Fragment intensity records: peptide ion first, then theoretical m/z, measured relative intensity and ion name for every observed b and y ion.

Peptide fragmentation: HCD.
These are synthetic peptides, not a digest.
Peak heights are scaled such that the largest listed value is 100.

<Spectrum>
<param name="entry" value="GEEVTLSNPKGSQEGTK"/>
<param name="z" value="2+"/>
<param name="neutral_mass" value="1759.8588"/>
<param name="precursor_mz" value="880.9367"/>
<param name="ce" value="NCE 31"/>
<masses>147.113 187.071 248.160 305.182 316.114 415.182 434.225 516.230 523.267 562.283 566.783 600.299 629.314 649.315 673.849 706.337 716.346 723.383 931.484 1045.527 1132.559 1245.643 1346.691 1445.759</masses>
<heights>4 31 3 8 44 11 4 15 27 4 13 12 7 4 6 24 7 3 6 100 77 19 22 2</heights>
<assignment>"y1" "b2" "y2" "y3" "b3" "b4" "y4" "b5" "y10++" "y5" "y11++" "b12++" "b6" "y6" "y13++" "y7" "b7" "y14++" "y9" "y10" "y11" "y12" "y13" "y14"</assignment>
</Spectrum>

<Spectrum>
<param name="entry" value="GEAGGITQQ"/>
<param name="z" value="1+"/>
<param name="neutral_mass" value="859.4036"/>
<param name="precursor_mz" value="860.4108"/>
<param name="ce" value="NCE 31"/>
<masses>147.076 187.071 258.108 275.135 315.130 372.151 376.183 485.235 489.267 586.283 603.310 674.347 714.342</masses>
<heights>46 10 87 44 21 44 100 41 7 38 12 18 16</heights>
<assignment>"y1" "b2" "b3" "y2" "b4" "b5" "y3" "b6" "y4" "b7" "y6" "y7" "b8"</assignment>
</Spectrum>

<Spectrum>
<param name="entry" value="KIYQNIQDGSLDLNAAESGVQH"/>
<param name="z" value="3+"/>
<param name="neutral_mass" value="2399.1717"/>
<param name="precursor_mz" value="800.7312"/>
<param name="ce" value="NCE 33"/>
<masses>156.077 242.186 284.135 380.721 383.204 405.250 440.225 527.257 530.775 533.308 574.291 647.351 656.300 688.346 727.337 760.435 798.374 837.428 888.494 912.417 1003.521 1025.501 1060.542 1140.528 1147.574 1260.658 1375.685</masses>
<heights>100 6 19 3 6 7 17 34 3 5 5 9 26 3 42 17 22 9 12 27 10 8 4 8 10 4 10</heights>
<assignment>"y1" "b2" "y2" "b6++" "y3" "b3" "y4" "y5" "b9++" "b4" "b10++" "b5" "y6" "b12++" "y7" "b6" "y8" "b15++" "b7" "y9" "b8" "y10" "b9" "y11" "b10" "b11" "b12"</assignment>
</Spectrum>

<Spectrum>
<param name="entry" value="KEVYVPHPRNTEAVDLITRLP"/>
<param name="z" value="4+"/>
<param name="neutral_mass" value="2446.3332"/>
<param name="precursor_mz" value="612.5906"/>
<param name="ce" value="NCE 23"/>
<masses>116.071 229.155 300.197 356.739 385.256 414.253 427.232 484.253 486.303 507.932 540.955 579.297 599.388 610.339 616.992 619.345 654.686 688.369 712.472 725.875 740.403 761.394 773.753 778.097 797.949 810.928 827.499 868.442 924.984</masses>
<heights>19 5 11 9 9 6 6 6 91 23 30 100 73 3 58 4 14 6 16 4 9 38 6 39 9 25 29 66 41</heights>
<assignment>"y1" "y2" "y5++" "y6++" "y3" "y7++" "b7++" "b12+++" "y4" "b13+++" "b14+++" "b15+++" "y5" "y16+++" "b16+++" "b5" "b17+++" "b18+++" "y6" "b12++" "b19+++" "b13++" "y20+++" "b20+++" "y14++" "b14++" "y7" "b15++" "b16++"</assignment>
</Spectrum>

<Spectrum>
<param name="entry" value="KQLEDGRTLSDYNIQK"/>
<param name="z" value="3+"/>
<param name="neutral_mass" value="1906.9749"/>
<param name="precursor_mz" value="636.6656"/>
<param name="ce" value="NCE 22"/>
<masses>147.113 257.161 275.171 614.314 622.318 647.841 665.362 705.355 760.871 769.876 817.413 826.418 827.437 881.442 890.447</masses>
<heights>14 7 7 43 29 100 14 7 29 14 21 64 14 29 86</heights>
<assignment>"y1" "b2" "y2" "b5" "b11++" "y11++" "y5" "y12++" "b13++" "y13++" "b14++" "y14++" "b7" "b15++" "y15++"</assignment>
</Spectrum>

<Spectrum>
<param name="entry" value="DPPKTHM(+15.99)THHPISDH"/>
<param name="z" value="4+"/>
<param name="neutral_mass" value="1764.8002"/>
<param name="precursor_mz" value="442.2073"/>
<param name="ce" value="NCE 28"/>
<masses>156.077 213.087 271.104 284.640 353.169 358.136 409.849 421.699 443.532 471.220 472.223 486.230 499.242 518.581 531.245 545.740 550.932 568.273 599.775 614.270 664.794 705.331 728.841</masses>
<heights>12 7 2 36 8 9 1 3 1 6 3 5 3 100 2 5 7 20 1 2 8 2 2</heights>
<assignment>"y1" "b2" "y2" "y5++" "y6++" "y3" "y10+++" "y7++" "y11+++" "y4" "y8++" "y12+++" "b13+++" "y13+++" "b9++" "y9++" "y14+++" "y5" "b10++" "y10++" "y11++" "y6" "y12++"</assignment>
</Spectrum>